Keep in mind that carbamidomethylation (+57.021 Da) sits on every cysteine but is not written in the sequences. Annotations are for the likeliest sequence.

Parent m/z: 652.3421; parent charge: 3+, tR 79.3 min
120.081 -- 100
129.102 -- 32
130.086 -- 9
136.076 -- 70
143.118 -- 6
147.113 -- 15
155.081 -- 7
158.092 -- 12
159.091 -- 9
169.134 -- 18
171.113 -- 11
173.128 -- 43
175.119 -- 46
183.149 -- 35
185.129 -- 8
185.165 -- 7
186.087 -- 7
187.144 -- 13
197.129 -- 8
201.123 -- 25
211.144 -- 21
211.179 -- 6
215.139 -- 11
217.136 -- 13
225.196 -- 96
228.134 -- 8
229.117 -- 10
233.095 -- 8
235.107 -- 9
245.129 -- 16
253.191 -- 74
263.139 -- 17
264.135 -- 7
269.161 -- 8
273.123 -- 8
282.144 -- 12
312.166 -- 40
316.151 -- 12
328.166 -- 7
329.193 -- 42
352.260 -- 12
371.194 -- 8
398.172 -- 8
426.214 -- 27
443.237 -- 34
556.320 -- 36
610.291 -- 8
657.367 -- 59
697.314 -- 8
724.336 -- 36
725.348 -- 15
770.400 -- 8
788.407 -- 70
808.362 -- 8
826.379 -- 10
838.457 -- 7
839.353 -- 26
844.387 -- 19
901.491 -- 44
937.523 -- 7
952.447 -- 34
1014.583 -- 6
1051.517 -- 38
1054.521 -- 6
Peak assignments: y1 +R = 175.119, y3 +PG = 329.193, y4 +N = 443.237, y5 +L = 556.320, y6 +T = 657.367, y7 +M = 788.407, y8 +I = 901.491, y9 +I = 1014.583, b3 +[+42.0106]-EKA = 371.194, b5 +YY = 697.314, b6 +F = 844.387, b8 +PI = 1054.521, y1-NH3 = 158.092, y3-NH3 = 312.166, y4-NH3 = 426.214, y7-H2O = 770.400, b2-H2O = 282.144, b6-H2O = 826.379, PG internal = 155.081, PI-CO internal = 183.149, TL-CO internal = 187.144, TL-H2O internal = 197.129, PI internal = 211.144, TL internal = 215.139, LN internal = 228.134, MT internal = 233.095, AY internal = 235.107, FP internal = 245.129, AYY internal = 398.172, imm(F) = 120.081, imm(Y) = 136.076
Putative IDs: {"[+42.0106]-EKAYYFPIIMTLNPGR": 0.85}
Modified residues: acetylation on the N-terminus | Formula: C92H139N21O24S | Calculated mass: 1954.0023 Da | Precursor error: +1.1 ppm | Backbone bonds with an ion: 11 of 15 | Source protein: LysM domain protein (TDE_0018, Q73RR7) | Species: Treponema denticola | Precursor neutral mass: 1954.004 Da | Order not shown by the fragments: E1-A3, P14-G15

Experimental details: The origin of the sample is Treponema denticola ATCC 35405. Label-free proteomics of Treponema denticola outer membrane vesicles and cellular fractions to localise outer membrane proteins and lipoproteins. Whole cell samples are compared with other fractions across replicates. Peptides were produced with trypsin as the protease. These spectra were measured on Q Exactive.